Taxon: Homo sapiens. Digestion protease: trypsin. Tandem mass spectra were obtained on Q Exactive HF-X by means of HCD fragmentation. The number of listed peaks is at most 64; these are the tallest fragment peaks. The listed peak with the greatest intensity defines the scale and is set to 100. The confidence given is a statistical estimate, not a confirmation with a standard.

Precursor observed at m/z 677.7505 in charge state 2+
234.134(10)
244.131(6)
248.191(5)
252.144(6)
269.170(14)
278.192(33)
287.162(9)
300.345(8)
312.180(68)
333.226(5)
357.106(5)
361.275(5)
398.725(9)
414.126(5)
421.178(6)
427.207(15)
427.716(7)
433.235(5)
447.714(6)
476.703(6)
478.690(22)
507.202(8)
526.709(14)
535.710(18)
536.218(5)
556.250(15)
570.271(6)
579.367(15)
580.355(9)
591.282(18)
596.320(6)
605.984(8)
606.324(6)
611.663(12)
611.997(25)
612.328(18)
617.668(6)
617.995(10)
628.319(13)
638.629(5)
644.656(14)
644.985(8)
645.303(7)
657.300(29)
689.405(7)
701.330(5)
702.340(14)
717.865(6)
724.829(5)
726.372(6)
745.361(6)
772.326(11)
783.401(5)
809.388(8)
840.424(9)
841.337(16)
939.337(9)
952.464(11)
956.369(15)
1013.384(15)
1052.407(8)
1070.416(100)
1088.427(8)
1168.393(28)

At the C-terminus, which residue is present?
R, arginine.

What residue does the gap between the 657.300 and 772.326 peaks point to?
Peak-to-peak difference 115.026; matches aspartate (D), residue mass 115.027.

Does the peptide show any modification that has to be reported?
Yes, the peptide carries phosphorylation on S6 and a heavy SILAC label on R12.

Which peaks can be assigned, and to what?
y2+ +MR(+6.02) = 312.18; y3+ +D = 427.21; y4+ +E = 556.25; y5+ +T = 657.30; y6+ +D = 772.33; y10+ = 1168.39; b3+ +SVG = 244.13; y7-H3PO4++ = 421.18; y8-H3PO4+ = 956.37; y8-H3PO4++ = 478.69; y9-H3PO4++ = 507.20; y10-H3PO4+ = 1070.42; y10-H3PO4++ = 535.71

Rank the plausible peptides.
SVGGDS(+79.97)DTEDMR(+6.02) 99%

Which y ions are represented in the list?
y2, y3, y4, y5, y6 and y10.

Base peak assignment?
The annotation at m/z 1070.416 is y10-H3PO4+, which stands for the last 10 residues (GGDSDTEDMR), charge 1+ after loss of phosphoric acid.

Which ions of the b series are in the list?
b3.